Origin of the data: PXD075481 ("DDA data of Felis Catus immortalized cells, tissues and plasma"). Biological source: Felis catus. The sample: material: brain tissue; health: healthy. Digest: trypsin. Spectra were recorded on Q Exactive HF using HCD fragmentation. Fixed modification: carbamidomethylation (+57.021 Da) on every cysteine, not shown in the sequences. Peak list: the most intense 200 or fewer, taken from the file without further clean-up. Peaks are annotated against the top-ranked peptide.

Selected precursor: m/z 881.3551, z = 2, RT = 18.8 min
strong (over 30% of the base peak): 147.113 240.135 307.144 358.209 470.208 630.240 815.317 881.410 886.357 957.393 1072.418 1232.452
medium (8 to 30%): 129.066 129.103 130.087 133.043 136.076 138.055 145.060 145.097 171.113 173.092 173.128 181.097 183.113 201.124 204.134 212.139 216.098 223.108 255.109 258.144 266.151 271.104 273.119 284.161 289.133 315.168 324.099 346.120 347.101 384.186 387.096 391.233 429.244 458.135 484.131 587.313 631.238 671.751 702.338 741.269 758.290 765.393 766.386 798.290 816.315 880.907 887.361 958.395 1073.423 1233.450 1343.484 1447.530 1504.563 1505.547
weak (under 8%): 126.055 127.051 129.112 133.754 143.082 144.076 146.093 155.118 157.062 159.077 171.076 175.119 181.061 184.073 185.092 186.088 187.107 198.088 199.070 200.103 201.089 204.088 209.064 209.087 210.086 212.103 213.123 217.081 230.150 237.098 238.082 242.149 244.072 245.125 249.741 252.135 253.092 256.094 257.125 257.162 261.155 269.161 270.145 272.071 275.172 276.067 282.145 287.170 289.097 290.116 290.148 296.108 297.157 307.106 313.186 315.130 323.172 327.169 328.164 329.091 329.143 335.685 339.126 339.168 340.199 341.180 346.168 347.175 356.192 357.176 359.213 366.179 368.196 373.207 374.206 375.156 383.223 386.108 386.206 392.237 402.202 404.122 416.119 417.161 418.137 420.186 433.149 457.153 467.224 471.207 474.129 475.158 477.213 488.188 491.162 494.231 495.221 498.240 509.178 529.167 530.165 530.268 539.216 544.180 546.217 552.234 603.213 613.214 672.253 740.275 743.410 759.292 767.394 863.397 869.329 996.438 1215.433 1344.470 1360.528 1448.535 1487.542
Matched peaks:
127.051  b2-H2O
129.066  int. AG
129.103  y1-H2O
130.087  y1-NH3
133.043  immonium C(cam)
136.076  immonium Y
143.082  int. AA
145.060  b2
147.113  y1
171.113  int. IG
186.088  int. GQ
198.088  int. SQ-H2O
200.103  int. AAG
216.098  int. SQ
230.150  a3
240.135  b3-H2O
255.109  int. GSQ-H2O
257.125  int. AGQ
258.144  b3
273.119  int. GSQ
276.067  int. CD
287.170  a4
289.097  int. QC
289.133  y2-H2O
290.116  y2-NH3
296.108  int. CY-CO
297.157  b4-H2O
307.144  y2
315.130  int. DAAG
315.168  b4
324.099  int. CY
328.164  int. AAGQ
346.120  int. GQC
347.101  int. CDA
374.206  a5
384.186  b5-H2O
386.206  int. IGSQ
402.202  b5
404.122  int. QCD
418.137  int. CDAA
433.149  int. GSQC
470.208  y3
475.158  int. QCDA
484.131  int. CYC
509.178  int. GQCY
613.214  y4-NH3
630.240  y4
631.238  y4 iso1
671.751  y11-H2O++
672.253  y11-H2O++ iso1
741.269  y5-NH3
758.290  y5
759.292  y5 iso1
798.290  y6-NH3
815.317  y6
816.315  y6 iso1
869.329  y7-NH3
886.357  y7
887.361  y7 iso1
957.393  y8
958.395  y8 iso1
1072.418  y9
1073.423  y9 iso1
1215.433  y10-NH3
1232.452  y10
1233.450  y10 iso1
1343.484  y11-NH3
1447.530  y12
1448.535  y12 iso1
1487.542  y13-NH3
1504.563  y13
Likeliest peptide: GSIGSQCDAAGQCYCK (prob. 0.99)
Modifications: only the fixed ones; Formula: C68H108N22O27S3; Precursor error: +2.3 ppm; Protein match: Heparan sulfate proteoglycan 2 (HSPG2, A0ABI8AJX6); Residues: 1298-1313; Measured neutral mass: 1760.696 Da
Probably co-isolated: VTTVDSTQQVDGTAPGGK [z=2] - b2 201.124, y2 204.134, y3 261.155, y4 358.209, y5 429.244, y7 587.313, y8 702.338